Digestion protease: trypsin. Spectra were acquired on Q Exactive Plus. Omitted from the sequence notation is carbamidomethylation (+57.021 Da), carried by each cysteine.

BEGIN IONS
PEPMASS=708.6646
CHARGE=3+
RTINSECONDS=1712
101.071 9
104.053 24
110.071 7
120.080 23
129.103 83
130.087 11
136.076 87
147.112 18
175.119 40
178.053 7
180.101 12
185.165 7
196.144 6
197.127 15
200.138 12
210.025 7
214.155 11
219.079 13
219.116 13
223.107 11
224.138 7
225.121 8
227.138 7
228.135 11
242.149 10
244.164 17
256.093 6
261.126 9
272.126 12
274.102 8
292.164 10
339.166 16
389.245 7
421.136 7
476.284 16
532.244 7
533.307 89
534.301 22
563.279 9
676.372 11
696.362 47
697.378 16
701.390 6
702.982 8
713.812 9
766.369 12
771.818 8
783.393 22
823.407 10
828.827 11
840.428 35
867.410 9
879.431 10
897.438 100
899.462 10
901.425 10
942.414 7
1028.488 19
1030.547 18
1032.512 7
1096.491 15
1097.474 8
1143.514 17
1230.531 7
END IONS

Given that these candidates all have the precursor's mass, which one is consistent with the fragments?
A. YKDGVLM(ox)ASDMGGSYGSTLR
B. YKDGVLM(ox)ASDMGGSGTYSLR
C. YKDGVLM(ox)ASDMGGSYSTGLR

A fits best.

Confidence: 98%
Fragment ions:
175.119: y1
389.245: y3
476.284: y4
533.307: y5
696.362: y6
783.393: y7
840.428: y8
897.438: y9
1028.488: y10
1143.514: y11
1230.531: y12
292.164: b2
563.279: b5
676.372: b6
823.407: b7
1096.491: b10
766.369: y7-17
879.431: y9-18
702.982: parent-17^3
219.079: int(M(ox)A)
256.093: int(ASD-18)
261.126: int(LM(ox))
272.126: int(DGV)
274.102: int(ASD)
421.136: int(M(ox)ASD)
104.053: imm. M
136.076: imm. Y